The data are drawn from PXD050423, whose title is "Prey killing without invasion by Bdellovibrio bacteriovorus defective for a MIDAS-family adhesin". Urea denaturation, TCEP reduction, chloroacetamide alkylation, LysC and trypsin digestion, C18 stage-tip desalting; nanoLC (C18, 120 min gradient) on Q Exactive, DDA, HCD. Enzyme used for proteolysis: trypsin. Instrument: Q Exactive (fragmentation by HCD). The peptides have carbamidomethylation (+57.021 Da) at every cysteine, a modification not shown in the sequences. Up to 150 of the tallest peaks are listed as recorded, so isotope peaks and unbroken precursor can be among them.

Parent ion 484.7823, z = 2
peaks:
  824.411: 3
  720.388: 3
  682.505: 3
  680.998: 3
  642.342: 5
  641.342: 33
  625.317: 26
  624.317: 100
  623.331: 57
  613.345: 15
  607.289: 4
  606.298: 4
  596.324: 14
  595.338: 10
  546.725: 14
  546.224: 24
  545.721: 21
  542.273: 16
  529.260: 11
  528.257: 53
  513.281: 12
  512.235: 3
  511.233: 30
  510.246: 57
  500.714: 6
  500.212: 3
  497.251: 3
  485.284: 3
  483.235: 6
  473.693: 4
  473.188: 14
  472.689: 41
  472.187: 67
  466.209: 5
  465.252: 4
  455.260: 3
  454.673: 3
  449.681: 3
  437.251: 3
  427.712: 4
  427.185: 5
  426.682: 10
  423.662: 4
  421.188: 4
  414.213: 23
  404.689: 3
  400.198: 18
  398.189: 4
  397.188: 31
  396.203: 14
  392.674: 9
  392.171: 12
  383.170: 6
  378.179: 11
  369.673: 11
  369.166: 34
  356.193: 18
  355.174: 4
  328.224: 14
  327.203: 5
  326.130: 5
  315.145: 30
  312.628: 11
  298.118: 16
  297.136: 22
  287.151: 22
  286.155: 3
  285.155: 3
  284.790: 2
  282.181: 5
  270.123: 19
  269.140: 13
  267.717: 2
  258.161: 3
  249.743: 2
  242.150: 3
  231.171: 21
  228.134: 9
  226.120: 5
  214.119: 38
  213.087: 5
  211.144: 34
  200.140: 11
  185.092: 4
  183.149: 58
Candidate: QWVNLPLV (confident)
Chemical formula: C47H73N11O11; Calculated monoisotopic mass: 967.5491 Da; Mass error: +1.0 ppm; Order taken from the database: Q1-W2, L7-V8
Peak annotations:
624.317	b5-NH3
183.149	LP-CO internal
623.331	b5-H2O
510.246	b4-H2O
528.257	b4
214.119	VN internal
211.144	LP internal
641.342	b5
397.188	b3-NH3
511.233	b4-NH3
315.145	b2
625.317	b5-NH3 13C
414.213	b3
297.136	b2-H2O
287.151	a2
231.171	y2
400.198	WVN internal
298.118	b2-NH3
613.345	a5
396.203	b3-H2O
328.224	y3
513.281	WVNL internal
529.260	b4 13C
200.140	NL-CO internal
228.134	NL internal
642.342	b5 13C
327.203	VNL internal
398.189	b3-NH3 13C
258.161	WV-CO internal
720.388	b6-H2O
512.235	b4-NH3 13C
286.155	WV internal